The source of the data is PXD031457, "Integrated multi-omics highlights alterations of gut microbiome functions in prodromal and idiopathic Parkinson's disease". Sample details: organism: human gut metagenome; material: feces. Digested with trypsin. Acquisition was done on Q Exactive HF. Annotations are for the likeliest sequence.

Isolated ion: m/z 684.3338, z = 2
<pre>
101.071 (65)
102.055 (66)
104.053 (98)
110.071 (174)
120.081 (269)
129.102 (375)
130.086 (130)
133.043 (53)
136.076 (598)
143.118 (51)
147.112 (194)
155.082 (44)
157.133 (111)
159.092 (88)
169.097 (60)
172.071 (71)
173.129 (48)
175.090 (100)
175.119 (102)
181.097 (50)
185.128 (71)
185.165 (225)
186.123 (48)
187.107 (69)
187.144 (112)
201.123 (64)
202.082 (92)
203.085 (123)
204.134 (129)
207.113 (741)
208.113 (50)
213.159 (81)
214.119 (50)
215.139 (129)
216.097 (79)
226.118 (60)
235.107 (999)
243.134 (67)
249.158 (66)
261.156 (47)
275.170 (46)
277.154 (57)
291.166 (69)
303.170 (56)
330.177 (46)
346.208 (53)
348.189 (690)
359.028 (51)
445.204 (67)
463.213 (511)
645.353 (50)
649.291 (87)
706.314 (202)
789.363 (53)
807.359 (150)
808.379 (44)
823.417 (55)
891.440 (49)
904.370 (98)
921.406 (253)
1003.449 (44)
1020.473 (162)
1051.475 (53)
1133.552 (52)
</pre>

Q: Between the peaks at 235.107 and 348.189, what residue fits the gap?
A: With a residue mass of 113.084, leucine or isoleucine (L/I) matches the gap of 113.082.

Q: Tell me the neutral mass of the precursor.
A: The expression (m/z − 1.00728) × 2 evaluates to 1366.653 Da.

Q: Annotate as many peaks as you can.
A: 129.102 -> y1-H2O, 130.086 -> y1-NH3, 136.076 -> Imm-Y, 147.112 -> y1, 159.092 -> Imm-W, 185.165 -> int LV-CO, 186.123 -> y2-H2O, 187.107 -> y2-NH3, 202.082 -> int GSG, 204.134 -> y2, 207.113 -> a2, 208.113 -> a2 M+1, 213.159 -> int LV, 214.119 -> int VN, 216.097 -> int NT, 235.107 -> b2, 249.158 -> int YL-CO, 277.154 -> int YL, 291.166 -> y3, 330.177 -> b3-H2O, 348.189 -> b3, 445.204 -> y5-H2O, 463.213 -> y5, 649.291 -> y6, 706.314 -> y7, 807.359 -> y8, 904.370 -> y9-NH3, 921.406 -> y9, 1003.449 -> b9-NH3, 1020.473 -> b9, 1133.552 -> y11

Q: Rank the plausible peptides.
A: AYLVNTGWN(deam)GSGK 95%

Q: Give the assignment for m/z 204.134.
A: The ion y2 gives the peak at m/z 204.134; it corresponds to the last 2 residues (GK), charge 1+.

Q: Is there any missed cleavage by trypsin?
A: Missed sites: 0.

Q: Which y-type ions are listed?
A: y1, y2, y3, y5, y6, y7, y8, y9 and y11.

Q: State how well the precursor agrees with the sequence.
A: +1.0 ppm, based on a calculated m/z of 684.3331.